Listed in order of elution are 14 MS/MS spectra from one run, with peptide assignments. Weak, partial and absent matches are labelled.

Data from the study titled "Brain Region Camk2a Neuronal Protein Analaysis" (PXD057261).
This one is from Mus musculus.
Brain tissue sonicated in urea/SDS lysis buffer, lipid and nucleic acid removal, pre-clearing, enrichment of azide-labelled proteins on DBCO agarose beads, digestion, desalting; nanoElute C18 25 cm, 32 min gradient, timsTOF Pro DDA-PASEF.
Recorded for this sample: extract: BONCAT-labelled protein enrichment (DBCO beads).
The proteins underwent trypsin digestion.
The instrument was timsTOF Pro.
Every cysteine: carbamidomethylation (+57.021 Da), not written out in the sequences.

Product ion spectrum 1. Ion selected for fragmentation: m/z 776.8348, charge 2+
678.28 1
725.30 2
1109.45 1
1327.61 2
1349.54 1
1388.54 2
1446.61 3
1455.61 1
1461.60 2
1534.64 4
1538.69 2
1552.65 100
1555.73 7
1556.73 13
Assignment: AKEDETEDRGDCK (confidence 0.60); else anything else (confidence 0.40)
Observed mass: 1551.655 Da
Annotation: {"prec": 1552.65, "b12-H2O": 1388.54, "y9": 1109.45}

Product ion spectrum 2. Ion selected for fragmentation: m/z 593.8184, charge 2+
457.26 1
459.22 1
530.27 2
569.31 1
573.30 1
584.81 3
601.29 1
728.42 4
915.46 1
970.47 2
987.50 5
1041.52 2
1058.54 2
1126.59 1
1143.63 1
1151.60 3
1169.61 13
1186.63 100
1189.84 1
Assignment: KAGSDAAASRPR (confidence 0.90)
Formula: C47H83N19O17 | Theoretical neutral mass: 1185.6214 Da | From protein: Large ribosomal subunit protein eL6 (Rpl6, P47911) | Protein's organism: Mus musculus | Observed mass: 1185.622 Da
Annotation: {"prec": 1186.63, "y10": 987.50, "y7": 728.42, "prec-H2O++": 584.81, "y11": 1058.54, "y10-NH3": 970.47, "b10": 915.46, "a7": 573.30, "b5": 459.22, "b7": 601.29, "y5-NH3": 569.31}

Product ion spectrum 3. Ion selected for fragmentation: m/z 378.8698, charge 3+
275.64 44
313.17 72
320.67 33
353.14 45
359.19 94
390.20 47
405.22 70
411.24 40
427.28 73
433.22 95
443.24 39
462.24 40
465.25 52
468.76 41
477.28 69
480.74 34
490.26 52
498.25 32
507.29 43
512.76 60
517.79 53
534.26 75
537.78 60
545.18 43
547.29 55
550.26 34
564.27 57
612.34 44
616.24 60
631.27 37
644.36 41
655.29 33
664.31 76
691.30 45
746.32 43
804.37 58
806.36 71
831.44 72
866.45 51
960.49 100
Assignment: RFEEELRR (confidence 0.60); else FREEERLR (confidence 0.30)
Another sequence also explains some of the peaks.
Observed mass: 1133.588 Da
Annotation (first sequence): {"b7": 960.49, "b3": 433.22, "y3-NH3": 427.28, "y6": 831.44, "a3": 405.22, "b6": 804.37, "b5": 691.30, "b7++": 480.74}

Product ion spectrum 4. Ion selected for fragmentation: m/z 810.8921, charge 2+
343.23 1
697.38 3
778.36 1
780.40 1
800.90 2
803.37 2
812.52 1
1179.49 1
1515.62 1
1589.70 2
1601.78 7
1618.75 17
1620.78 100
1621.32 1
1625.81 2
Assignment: RDYVDEQTGDVPVK (confidence 0.60); else anything else (confidence 0.40)
Observed mass: 1619.770 Da
Annotation: {"prec": 1620.78, "y7-H2O": 697.38, "b10": 1179.49, "y3": 343.23}

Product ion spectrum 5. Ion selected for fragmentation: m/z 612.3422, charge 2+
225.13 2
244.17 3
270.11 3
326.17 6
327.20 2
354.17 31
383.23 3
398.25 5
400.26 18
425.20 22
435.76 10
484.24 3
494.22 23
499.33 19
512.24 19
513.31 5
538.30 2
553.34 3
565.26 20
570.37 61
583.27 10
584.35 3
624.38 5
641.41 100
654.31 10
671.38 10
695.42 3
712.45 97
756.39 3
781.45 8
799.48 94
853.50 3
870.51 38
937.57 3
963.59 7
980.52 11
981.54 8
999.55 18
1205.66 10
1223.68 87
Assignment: (pyro)-QIEASAAAVRPK (confidence 0.99)
Formula: C53H90N16O17 | Theoretical neutral mass: 1222.6670 Da | From protein: Melanoma-associated antigen D1 (Tro, Q6DIC6) | Protein's organism: Mus musculus | Observed mass: 1222.670 Da
Annotation: {"y6": 641.41, "y7": 712.45, "y8": 799.48, "prec": 1223.68, "y5": 570.37, "y9": 870.51, "b3": 354.17, "b5-H2O": 494.22, "b4": 425.20, "b6-H2O": 565.26, "y4": 499.33, "b5": 512.24, "y10": 999.55, "b10": 980.52, "b7": 654.31, "b6": 583.27, "y9++": 435.76, "y10-H2O": 981.54, "a3": 326.17, "y6-NH3": 624.38, "internal-AAVR": 398.25, "y5-NH3": 553.34, "a5": 484.24, "y7-NH3": 695.42, "y9-NH3": 853.50, "b2": 225.13}

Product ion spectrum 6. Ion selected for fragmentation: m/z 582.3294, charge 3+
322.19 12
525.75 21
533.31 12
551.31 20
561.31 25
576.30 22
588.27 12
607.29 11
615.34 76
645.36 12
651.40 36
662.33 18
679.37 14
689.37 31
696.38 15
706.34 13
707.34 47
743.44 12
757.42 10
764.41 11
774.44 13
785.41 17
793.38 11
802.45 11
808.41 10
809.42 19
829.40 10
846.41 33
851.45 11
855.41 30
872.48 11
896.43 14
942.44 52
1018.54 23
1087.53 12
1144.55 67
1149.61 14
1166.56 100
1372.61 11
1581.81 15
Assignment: RYLQQLAEKPLETR (confidence 0.90)
Formula: C77H129N23O23 | Theoretical neutral mass: 1743.9632 Da | From protein: AMP deaminase 2 (Ampd2, Q9DBT5) | Protein's organism: Mus musculus | Observed mass: 1743.966 Da
Annotation: {"y5": 615.34, "b5": 689.37, "b4": 561.31, "y6": 743.44, "y7": 872.48, "b6": 802.45}

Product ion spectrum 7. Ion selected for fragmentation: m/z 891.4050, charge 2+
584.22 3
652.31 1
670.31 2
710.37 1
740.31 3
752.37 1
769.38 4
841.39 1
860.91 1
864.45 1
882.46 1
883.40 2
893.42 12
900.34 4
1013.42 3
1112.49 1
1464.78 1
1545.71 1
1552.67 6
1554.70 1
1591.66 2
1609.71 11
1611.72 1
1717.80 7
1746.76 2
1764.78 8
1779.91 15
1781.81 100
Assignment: TAGPQSQVLCGVM(ox)M(ox)DR (confidence 0.90)
Formula: C70H120N22O26S3 | Theoretical neutral mass: 1780.7906 Da | From protein: Alpha-adducin (Add1, Q9QYC0) | Protein's organism: Mus musculus | Observed mass: 1780.795 Da
Annotation: {"y14": 1609.71, "b8": 769.38, "y7": 900.34, "y6": 740.31, "y8": 1013.42, "y4": 584.22, "b7": 670.31, "y9": 1112.49, "b9": 882.46, "b7-H2O": 652.31, "b9-H2O": 864.45, "y14-CH4SO": 1545.71}

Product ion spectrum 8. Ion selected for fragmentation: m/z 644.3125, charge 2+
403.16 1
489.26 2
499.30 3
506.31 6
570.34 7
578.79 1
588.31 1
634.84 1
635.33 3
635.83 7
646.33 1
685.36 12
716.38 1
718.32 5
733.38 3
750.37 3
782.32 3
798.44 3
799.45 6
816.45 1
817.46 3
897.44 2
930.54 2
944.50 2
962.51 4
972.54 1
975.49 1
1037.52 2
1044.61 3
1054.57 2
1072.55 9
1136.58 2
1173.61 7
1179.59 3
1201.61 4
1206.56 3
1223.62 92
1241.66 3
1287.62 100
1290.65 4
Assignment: SM(ox)RFEDFLAR (confidence 0.90)
Formula: C56H86N16O17S | Theoretical neutral mass: 1286.6078 Da | From protein: 2-oxoglutarate dehydrogenase-like, mitochondrial (Ogdhl, E9Q7L0) | Protein's organism: Mus musculus | Observed mass: 1286.610 Da
Annotation: {"prec": 1287.62, "y4": 506.31, "b6-CH4SO": 718.32, "y6": 750.37, "b6": 782.32, "y7": 897.44}

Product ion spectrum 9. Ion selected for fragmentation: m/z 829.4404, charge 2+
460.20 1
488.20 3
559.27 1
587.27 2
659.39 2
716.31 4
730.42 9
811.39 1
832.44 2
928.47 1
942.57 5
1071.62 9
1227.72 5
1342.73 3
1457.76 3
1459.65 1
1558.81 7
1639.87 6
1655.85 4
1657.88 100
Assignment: VTDDGVELVAENLRK (confidence 0.99)
Formula: C70H120N20O26 | Theoretical neutral mass: 1656.8683 Da | From protein: F-box/LRR-repeat protein 16 (Fbxl16, A2RT62) | Protein's organism: Mus musculus | Observed mass: 1656.866 Da
Annotation: {"prec": 1657.88, "y6": 730.42, "y9": 1071.62, "y14": 1558.81, "y8": 942.57, "b7": 716.31, "b5": 488.20, "y13": 1457.76, "y12": 1342.73, "y5": 659.39, "b6": 587.27, "a6": 559.27, "b8-H2O": 811.39, "a5": 460.20, "b9": 928.47}

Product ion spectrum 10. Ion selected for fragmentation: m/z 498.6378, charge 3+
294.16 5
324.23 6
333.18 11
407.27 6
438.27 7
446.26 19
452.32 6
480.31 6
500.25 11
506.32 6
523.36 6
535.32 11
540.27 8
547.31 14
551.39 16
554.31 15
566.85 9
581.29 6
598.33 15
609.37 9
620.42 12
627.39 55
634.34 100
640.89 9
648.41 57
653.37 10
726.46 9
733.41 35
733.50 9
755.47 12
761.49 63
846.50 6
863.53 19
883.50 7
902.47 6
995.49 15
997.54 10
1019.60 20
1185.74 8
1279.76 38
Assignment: TLFIGVHVPLGGRK (confidence 0.90)
Formula: C70H116N20O16 | Theoretical neutral mass: 1492.8878 Da | From protein: Sodium-driven chloride bicarbonate exchanger (Slc4a10, Q5DTL9) | Protein's organism: Mus musculus | Observed mass: 1492.892 Da
Annotation: {"y6": 627.39, "y12": 1279.76, "y10": 1019.60, "y8": 863.53, "y11++": 566.85, "y7": 726.46, "y8-NH3": 846.50}

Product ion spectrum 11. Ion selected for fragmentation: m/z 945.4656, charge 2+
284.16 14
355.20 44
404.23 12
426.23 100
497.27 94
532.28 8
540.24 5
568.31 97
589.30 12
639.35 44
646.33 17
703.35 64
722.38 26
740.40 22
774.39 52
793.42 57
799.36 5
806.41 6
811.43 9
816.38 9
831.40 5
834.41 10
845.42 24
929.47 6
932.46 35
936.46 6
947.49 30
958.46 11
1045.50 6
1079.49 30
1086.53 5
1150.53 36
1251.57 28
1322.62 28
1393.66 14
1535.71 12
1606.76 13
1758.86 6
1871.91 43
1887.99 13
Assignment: (ac)-AVAAAAAATAM(ox)SAAGGGGASAAR (confidence 0.99)
Formula: C75H128N26O29S | Theoretical neutral mass: 1888.9061 Da | From protein: ADP-ribosylhydrolase ARH3 (Adprs, Q8CG72) | Protein's organism: Mus musculus | Observed mass: 1888.917 Da
Annotation: {"b5": 426.23, "b7": 568.31, "b6": 497.27, "y9": 703.35, "b10-H2O": 793.42, "y10": 774.39, "b4": 355.20, "b8": 639.35, "y14": 1150.53, "y12": 932.46, "y13": 1079.49, "y16": 1322.62, "y15": 1251.57, "b9-H2O": 722.38, "y11": 845.42, "b9": 740.40, "y8": 646.33, "b3": 284.16, "y17": 1393.66, "y20": 1606.76, "y4": 404.23, "y7": 589.30, "y19": 1535.71, "b11": 958.46, "b10": 811.43, "y6": 532.28, "b12": 1045.50, "y22-H2O": 1758.86, "prec-H2O++": 936.46, "y14-CH4SO": 1086.53}

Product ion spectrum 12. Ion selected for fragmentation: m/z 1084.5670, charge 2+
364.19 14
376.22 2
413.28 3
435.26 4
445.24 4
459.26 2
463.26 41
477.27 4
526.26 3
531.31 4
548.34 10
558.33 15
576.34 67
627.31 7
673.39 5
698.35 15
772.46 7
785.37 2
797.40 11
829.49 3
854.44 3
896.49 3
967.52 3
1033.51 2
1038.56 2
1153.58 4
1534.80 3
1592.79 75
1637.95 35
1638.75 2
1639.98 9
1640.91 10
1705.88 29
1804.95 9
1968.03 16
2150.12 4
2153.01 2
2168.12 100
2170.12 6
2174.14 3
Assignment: TVYVLPVGDADAAVVATTSYR (confidence 0.99)
Formula: C97H154N24O32 | Theoretical neutral mass: 2167.1161 Da | From protein: MAP6 domain-containing protein 1 (Map6d1, Q14BB9) | Protein's organism: Mus musculus | Observed mass: 2167.119 Da
Annotation: {"prec": 2168.12, "y16": 1592.79, "b5": 576.34, "b4": 463.26, "y17": 1705.88, "y19": 1968.03, "b5-H2O": 558.33, "y6": 698.35, "b3": 364.19, "a5": 548.34, "y18": 1804.95, "y5": 627.31, "b7": 772.46, "b6": 673.39, "y11": 1153.58, "b4-H2O": 445.24, "a4": 435.26, "b8": 829.49, "y8": 896.49, "y9": 967.52, "y4": 526.26, "y10": 1038.56, "internal-YVL": 376.22}

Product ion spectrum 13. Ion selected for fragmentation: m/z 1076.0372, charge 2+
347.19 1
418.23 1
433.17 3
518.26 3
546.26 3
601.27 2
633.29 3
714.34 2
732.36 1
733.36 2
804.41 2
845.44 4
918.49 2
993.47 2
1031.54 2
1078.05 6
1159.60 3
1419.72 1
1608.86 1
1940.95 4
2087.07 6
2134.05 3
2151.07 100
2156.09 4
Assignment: M(ox)GIDISVLM(ox)GANIASEVAAEK (confidence 0.99)
Formula: C90H155N23O33S2 | Theoretical neutral mass: 2150.0599 Da | From protein: Glycerol-3-phosphate dehydrogenase 1-like protein (Gpd1l, Q3ULJ0) | Protein's organism: Mus musculus | Observed mass: 2150.060 Da
Annotation: {"prec": 2151.07, "b8": 845.44, "b5": 546.26, "b6": 633.29, "y12": 1159.60, "a5": 518.26, "b4": 433.17, "b7-H2O": 714.34, "y7": 733.36, "y8": 804.41, "y10": 1031.54, "y14": 1419.72, "y3": 347.19, "b7": 732.36, "y4": 418.23}

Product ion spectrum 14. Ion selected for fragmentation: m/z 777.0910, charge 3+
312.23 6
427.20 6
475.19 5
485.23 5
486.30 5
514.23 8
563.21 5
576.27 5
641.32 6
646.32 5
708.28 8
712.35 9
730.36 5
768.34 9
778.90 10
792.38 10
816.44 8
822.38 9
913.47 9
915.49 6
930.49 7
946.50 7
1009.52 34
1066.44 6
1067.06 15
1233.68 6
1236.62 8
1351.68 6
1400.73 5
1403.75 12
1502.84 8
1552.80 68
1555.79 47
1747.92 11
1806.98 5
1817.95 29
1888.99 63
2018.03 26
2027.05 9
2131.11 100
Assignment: VVLEAADETTLKELAETLQQK (confidence 0.90)
Formula: C101H173N25O37 | Theoretical neutral mass: 2328.2424 Da | From protein: Putative peptidyl-tRNA hydrolase PTRHD1 (Ptrhd1, D3Z4S3) | Protein's organism: Mus musculus | Observed mass: 2328.251 Da
Annotation: {"y19": 2131.11, "y17": 1888.99, "y18++": 1009.52, "y16": 1817.95, "y18": 2018.03, "y13": 1502.84, "b3": 312.23}